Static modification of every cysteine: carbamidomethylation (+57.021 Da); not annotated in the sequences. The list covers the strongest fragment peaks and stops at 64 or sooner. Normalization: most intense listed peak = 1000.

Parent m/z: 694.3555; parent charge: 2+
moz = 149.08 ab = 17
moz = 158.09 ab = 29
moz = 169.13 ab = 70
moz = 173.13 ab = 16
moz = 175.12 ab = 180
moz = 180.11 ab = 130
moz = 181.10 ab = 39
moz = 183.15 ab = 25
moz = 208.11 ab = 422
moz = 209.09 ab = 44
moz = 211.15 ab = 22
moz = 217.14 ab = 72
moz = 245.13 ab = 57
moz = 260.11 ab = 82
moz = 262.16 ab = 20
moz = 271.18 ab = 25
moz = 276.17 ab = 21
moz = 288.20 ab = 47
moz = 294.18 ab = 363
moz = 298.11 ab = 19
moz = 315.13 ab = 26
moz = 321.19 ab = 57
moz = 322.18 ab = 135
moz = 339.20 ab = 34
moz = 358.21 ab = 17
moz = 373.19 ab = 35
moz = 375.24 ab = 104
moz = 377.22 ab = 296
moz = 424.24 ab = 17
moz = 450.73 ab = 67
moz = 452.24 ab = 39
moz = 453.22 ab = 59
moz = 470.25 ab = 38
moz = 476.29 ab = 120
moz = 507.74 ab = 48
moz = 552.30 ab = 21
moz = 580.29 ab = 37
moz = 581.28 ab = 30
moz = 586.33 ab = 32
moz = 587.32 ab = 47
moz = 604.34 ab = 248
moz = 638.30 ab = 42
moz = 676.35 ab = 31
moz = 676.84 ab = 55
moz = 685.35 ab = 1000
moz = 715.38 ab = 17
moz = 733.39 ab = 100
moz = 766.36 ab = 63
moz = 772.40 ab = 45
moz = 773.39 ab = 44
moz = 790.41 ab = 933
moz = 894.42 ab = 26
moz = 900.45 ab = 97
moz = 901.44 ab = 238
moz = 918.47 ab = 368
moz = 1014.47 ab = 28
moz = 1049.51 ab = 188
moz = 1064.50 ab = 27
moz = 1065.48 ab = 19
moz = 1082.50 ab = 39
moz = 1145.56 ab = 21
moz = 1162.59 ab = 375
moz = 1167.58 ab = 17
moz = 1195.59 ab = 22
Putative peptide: QPLMQGEQTSIR (very high, 99%)
Theoretical neutral mass: 1386.6925 Da
Cleavages seen: 10 of 11
Protein: Kelch-like protein 34 (KLHL34, Q8N239)
Peak annotations: p-H2O 2+ at 685.35 | y7 at 790.41 | b2-H2O at 208.11 | y10 at 1162.59 | y8 at 918.47 | y5 at 604.34 | y8-NH3 at 901.44 | y9 at 1049.51 | y1 at 175.12 | b3-NH3 at 322.18 | y4 at 476.29 | y3 at 375.24 | y6 at 733.39 | y8-H2O at 900.45 | internal MQ at 260.11 | internal LM-CO at 217.14 | y8-H2O 2+ at 450.73 | b7-H2O at 766.36 | b4-NH3 at 453.22 | b3-H2O at 321.19 | internal LM at 245.13 | y2 at 288.20 | y5-NH3 at 587.32 | y7-H2O at 772.40 | b2-NH3 at 209.09 | y7-NH3 at 773.39 | b6-NH3 at 638.30 | b10-H2O at 1082.50 | b4-H2O at 452.24 | b4 at 470.25 | b5-H2O at 580.29 | internal LMQ at 373.19 | b3 at 339.20 | y5-H2O at 586.33 | b5-NH3 at 581.28 | y1-NH3 at 158.09 | b8-H2O at 894.42 | internal QGE at 315.13 | y2-NH3 at 271.18 | internal PL-CO at 183.15 | b11-H2O at 1195.59 | internal PL at 211.15 | y10-NH3 at 1145.56 | y6-H2O at 715.38 | y3-NH3 at 358.21

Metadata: Taxonomy: Homo sapiens. Digestion enzyme: trypsin. The fragments were produced by HCD.